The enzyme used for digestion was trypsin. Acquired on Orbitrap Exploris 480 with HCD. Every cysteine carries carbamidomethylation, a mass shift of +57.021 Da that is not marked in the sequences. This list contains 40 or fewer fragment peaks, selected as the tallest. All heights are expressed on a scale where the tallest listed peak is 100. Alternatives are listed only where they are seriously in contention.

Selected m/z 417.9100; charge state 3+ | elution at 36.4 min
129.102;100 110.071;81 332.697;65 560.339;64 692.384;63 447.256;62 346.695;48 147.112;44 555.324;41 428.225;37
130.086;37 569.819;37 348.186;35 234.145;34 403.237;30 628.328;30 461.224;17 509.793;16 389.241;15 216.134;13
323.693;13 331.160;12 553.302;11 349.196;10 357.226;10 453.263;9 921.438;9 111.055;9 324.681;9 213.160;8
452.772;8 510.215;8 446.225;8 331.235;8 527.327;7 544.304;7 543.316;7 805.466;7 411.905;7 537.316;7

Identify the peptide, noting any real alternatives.
1. LSRPTHLVNSK (secure)

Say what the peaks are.
147.112 y_1, 234.145 y_2, 348.186 y_3, 447.256 y_4, 560.339 y_5, 569.819 y_10 2+, 357.226 b_3, 555.324 b_5, 692.384 b_6, 346.695 b_6 2+, 805.466 b_7, 403.237 b_7 2+, 452.772 b_8 2+, 509.793 b_9 2+, 129.102 y_1-H2O, 130.086 y_1-NH3, 216.134 y_2-H2O, 331.160 y_3-NH3, 543.316 y_5-NH3, 537.316 b_5-H2O, 544.304 b_10-H2O 2+, 527.327 a_5, 411.905 precursor-H2O 3+, 213.160 internal LV, 110.071 immonium H

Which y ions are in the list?
y1, y2, y3, y4, y5 and y10.